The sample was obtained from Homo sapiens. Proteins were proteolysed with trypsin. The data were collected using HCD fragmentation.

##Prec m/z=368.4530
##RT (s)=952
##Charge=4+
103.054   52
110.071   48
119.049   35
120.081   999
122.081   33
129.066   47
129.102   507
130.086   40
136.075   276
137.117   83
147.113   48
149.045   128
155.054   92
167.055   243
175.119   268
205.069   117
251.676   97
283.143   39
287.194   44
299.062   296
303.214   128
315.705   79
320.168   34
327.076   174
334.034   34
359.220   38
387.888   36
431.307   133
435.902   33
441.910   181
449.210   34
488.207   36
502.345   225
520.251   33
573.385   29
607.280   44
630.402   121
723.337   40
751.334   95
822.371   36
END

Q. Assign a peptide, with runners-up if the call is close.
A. FYREASSGAAKKR
Chance of being right: 99%

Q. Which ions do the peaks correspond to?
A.
mz,ion
120.081,imm F
129.066,internal GA
136.075,imm Y
175.119,y(1)
251.676,y(4)^2
283.143,a(2)
287.194,y(5)^2
303.214,y(2)
315.705,y(6)^2
359.220,y(7)^2
431.307,y(3)
441.910,y(12)^3
449.210,internal YRE
502.345,y(4)
520.251,internal YREA
573.385,y(5)
630.402,y(6)

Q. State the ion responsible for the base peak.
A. The identity of the m/z 120.081 peak is imm F: the immonium ion of phenylalanine.

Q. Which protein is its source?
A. Collagen alpha-1(VI) chain (COL6A1, P12109), residues 926 to 938.

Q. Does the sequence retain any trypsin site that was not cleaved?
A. The sequence shows 3: after R3, K11 and K12.

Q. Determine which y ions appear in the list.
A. y1, y2, y3, y4, y5, y6, y7 and y12.